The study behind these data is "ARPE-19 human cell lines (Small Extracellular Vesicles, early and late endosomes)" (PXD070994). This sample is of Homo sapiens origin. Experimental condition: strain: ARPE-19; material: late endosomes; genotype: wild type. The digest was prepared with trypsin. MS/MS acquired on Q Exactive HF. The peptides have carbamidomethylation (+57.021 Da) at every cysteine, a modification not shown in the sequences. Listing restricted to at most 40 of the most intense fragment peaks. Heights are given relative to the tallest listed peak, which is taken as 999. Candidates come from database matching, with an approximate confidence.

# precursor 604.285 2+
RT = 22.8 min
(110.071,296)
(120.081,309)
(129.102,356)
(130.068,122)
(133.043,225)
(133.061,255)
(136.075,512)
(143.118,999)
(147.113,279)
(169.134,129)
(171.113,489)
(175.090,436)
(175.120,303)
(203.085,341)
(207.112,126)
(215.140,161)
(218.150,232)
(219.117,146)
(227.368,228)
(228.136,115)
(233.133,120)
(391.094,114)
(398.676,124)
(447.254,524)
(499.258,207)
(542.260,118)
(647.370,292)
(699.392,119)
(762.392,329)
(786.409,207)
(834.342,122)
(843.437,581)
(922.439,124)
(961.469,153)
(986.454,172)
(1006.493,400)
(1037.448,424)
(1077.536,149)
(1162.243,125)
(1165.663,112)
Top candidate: GLDCDTVTQAK (99%)
Modifications: only the fixed ones
Formula: C48H82N14O20S
Bonds covered: 7 of 10
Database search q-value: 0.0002
Observed mass: 1206.555 Da
Residues the ladder does not order: G1-L2, T6-V7, T8-Q9
Fragment ions: 129.102 (y(1)-H2O) | 133.043 (Imm-C(cam)) | 143.118 (a(2)) | 147.113 (y(1)) | 171.113 (b(2)) | 218.150 (y(2)) | 391.094 (DCD internal) | 447.254 (y(4)) | 647.370 (y(6)) | 762.392 (y(7)) | 922.439 (y(8)) | 1037.448 (y(9))